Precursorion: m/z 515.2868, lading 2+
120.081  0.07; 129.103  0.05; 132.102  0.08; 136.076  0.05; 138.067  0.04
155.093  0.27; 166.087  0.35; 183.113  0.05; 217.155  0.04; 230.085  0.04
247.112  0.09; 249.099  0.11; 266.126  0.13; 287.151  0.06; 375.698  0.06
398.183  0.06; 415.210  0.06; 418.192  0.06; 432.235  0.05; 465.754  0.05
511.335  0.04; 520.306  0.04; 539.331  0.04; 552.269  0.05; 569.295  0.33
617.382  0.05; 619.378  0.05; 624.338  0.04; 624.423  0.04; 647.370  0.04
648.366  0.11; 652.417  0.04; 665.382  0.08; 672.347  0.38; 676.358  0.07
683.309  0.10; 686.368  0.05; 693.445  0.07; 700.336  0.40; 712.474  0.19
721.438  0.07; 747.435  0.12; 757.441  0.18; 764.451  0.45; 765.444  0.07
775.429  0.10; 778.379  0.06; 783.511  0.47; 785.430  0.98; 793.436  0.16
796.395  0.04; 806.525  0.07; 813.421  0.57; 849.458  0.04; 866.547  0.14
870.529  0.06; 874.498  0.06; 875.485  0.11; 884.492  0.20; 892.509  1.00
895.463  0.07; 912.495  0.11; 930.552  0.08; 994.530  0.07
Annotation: 217.155 -> y2, 617.382 -> y5, 764.451 -> y6, 892.509 -> y7, 266.126 -> b2, 569.295 -> b4, 700.336 -> b5, 813.421 -> b6, 912.495 -> b7, 875.485 -> y7-NH3, 249.099 -> b2-NH3, 552.269 -> b4-NH3, 683.309 -> b5-NH3, 796.395 -> b6-NH3, 895.463 -> b7-NH3, 785.430 -> a6, 884.492 -> a7, 432.235 -> QFR internal, 120.081 -> imm(F)
Candidate: HQFRMLVV
Certainty: secure
Mods: none
Molecular formula: C47H76N14O10S
Monoisotopic mass: 1028.5590 Da
Error: +0.1 ppm
Matched intensity: 52%
Backbone bonds with an ion: 7 of 7
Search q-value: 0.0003
Measured neutral mass: 1028.559 Da
Residues the ladder does not order: none
Likely co-fragmented peptide: VM[+15.9949]APRTLLL, 2+, precursor 515.31. Ions: 132.102 -> y1, 247.112 -> b2, 672.347 -> b6, 712.474 -> y6, 783.511 -> y7, 930.552 -> y8

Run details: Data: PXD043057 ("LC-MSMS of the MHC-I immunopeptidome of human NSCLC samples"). The material is from Homo sapiens. Experimental condition: material: lung tumor tissue; clinical group: non-small cell lung carcinoma; extract: MHC class I immunoprecipitation (W6/32), eluted peptides. Proteolytic digestion was not part of the sample preparation. Note that the instrument was orbitrap.